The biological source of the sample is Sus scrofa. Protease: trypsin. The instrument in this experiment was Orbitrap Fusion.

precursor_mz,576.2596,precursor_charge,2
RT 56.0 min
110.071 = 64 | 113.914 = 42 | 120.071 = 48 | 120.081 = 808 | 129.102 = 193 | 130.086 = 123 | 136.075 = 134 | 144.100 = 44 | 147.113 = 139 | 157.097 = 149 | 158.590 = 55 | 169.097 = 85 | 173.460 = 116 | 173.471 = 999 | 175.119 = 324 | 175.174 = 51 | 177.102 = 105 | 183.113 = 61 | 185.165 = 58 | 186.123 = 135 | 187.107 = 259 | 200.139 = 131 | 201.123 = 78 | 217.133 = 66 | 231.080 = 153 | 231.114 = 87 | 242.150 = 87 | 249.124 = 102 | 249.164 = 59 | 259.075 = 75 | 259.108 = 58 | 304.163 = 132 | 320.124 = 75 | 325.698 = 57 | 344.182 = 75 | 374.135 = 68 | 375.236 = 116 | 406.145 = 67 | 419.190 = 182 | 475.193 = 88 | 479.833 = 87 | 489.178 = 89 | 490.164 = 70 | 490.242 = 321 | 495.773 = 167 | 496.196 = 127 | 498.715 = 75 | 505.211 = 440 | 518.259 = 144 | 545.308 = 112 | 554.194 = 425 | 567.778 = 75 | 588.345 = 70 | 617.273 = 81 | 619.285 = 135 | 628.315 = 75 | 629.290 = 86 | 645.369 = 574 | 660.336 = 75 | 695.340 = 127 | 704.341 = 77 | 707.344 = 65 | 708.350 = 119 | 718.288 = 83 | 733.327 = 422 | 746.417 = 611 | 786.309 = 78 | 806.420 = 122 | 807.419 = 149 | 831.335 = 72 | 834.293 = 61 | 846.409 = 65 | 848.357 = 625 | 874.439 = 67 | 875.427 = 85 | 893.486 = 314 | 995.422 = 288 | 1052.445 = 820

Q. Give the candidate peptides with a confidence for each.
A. VGFDNEWER
Reliability: 0.99

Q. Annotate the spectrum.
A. 175.119 [y1], 490.242 [y3], 619.285 [y4], 733.327 [y5], 995.422 [y7], 1052.445 [y8], 157.097 [b2], 304.163 [b3], 419.190 [b4], 848.357 [b7], 831.335 [b7-NH3], 129.102 [a2], 320.124 [int GFD], 120.081 [imm(F)]
Probable second peptide in the scan: C(cm)PFTGNVSIR (2+), giving 259.075 [b2], 375.236 [y3], 406.145 [b3], 588.345 [y5], 645.369 [y6], 746.417 [y7], 893.486 [y8]